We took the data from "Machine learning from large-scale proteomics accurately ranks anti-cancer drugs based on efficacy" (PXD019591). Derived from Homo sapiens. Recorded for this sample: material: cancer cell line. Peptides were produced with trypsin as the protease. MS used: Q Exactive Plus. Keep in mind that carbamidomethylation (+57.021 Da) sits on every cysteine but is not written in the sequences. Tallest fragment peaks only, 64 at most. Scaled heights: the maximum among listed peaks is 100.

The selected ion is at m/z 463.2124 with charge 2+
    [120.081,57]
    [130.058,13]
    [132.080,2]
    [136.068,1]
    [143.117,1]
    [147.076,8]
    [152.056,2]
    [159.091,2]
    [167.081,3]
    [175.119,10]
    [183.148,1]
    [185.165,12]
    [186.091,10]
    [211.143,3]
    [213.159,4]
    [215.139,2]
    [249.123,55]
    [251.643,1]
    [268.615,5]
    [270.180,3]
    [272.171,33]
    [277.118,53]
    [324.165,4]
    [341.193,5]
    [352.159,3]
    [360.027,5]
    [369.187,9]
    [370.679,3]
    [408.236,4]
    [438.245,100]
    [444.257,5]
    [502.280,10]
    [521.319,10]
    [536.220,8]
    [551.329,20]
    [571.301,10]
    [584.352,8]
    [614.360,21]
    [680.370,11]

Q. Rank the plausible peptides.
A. EFLS[+79.9663]PPR - probable

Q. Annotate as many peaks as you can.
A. {"y1": 175.119, "y2": 272.171, "y4": 536.220, "y4(2+)": 268.615, "b2": 277.118, "y4-H3PO4": 438.245, "y5-H3PO4": 551.329, "a2": 249.123, "immonium F": 120.081}

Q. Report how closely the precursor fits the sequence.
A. m/z (calc) = 463.2126; error = -0.4 ppm.

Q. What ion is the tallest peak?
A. The signal at m/z 438.245 is annotated y4-H3PO4: the last 4 residues (SPPR), charge 1+ after loss of phosphoric acid.

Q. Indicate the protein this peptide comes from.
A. Lamina-associated polypeptide 2, isoform alpha (TMPO, P42166), residues 421 to 427.

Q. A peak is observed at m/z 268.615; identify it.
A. At m/z 268.615 the ion is y4(2+), which denotes the last 4 residues (SPPR), charge 2+.